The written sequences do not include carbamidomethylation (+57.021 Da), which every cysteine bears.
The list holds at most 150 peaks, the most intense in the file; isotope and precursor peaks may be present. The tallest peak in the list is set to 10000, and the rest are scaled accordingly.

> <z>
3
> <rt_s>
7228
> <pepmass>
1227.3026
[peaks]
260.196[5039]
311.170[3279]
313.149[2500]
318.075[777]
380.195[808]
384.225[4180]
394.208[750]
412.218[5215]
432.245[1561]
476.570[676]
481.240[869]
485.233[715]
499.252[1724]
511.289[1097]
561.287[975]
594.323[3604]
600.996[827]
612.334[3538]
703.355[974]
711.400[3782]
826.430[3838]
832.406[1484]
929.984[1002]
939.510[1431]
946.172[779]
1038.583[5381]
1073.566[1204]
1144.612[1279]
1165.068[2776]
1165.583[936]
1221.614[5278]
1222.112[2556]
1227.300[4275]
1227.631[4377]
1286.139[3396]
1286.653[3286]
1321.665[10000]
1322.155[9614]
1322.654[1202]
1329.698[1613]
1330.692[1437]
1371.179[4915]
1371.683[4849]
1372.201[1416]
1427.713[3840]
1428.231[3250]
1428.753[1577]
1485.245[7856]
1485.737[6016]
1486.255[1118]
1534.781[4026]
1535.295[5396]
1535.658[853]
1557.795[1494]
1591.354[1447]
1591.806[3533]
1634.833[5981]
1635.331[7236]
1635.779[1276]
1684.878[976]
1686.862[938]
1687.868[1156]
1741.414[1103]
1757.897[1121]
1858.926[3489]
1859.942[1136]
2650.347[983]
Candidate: TPNVSLVDLVAELNQEVTAEEVNAALKEAAEGDLK (confidence 99%)
Precursor error: +0.5 ppm | Cleavages seen: 25 of 34 | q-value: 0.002 | Cleavage: one end was not made by the enzyme | Order not fixed by the main ion series: T1-P2, N14-V17, N23-A24, L26-K27, G32-D33, L34-K35
Peaks accounted for:
y2+: 260.196
PNV internal: 311.170
b3+: 313.149
a4+: 384.225
b4-H2O+: 394.208
b4+: 412.218
y4+: 432.245
b5-H2O+: 481.240
ELNQ internal: 485.233
b5+: 499.252
PNVSL internal: 511.289
y5+: 561.287
b6-H2O+: 594.323
b6+: 612.334
y7+: 703.355
b7+: 711.400
b8+: 826.430
y8+: 832.406
y18++: 929.984
b9+: 939.510
b10+: 1038.583
y10+: 1073.566
y11+: 1144.612
y22++: 1165.068
y23++: 1221.614
y23++ 13C: 1222.112
precursor+++: 1227.300
precursor+++ 13C: 1227.631
y24++: 1286.139
y25++: 1321.665
y13+: 1329.698
y13+ 13C: 1330.692
y26++: 1371.179
y26++ 13C: 1371.683
y27++: 1427.713
y14+: 1428.753
y28++: 1485.245
y28++ 13C: 1485.737
y29++: 1534.781
y29++ 13C: 1535.295
y15+: 1557.795
y30++: 1591.354
y31++: 1634.833
y31++ 13C: 1635.331
y16+: 1686.862
y16+ 13C: 1687.868
y33++: 1741.414
y17+: 1757.897
y18+: 1858.926
y18+ 13C: 1859.942

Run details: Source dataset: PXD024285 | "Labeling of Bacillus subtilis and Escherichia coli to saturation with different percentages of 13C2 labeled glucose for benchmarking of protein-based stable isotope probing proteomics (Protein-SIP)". The study's record names Escherichia coli and Bacillus subtilis subsp. subtilis 6051-HGW. Digestion protease: trypsin. Setup: Q Exactive Plus, HCD.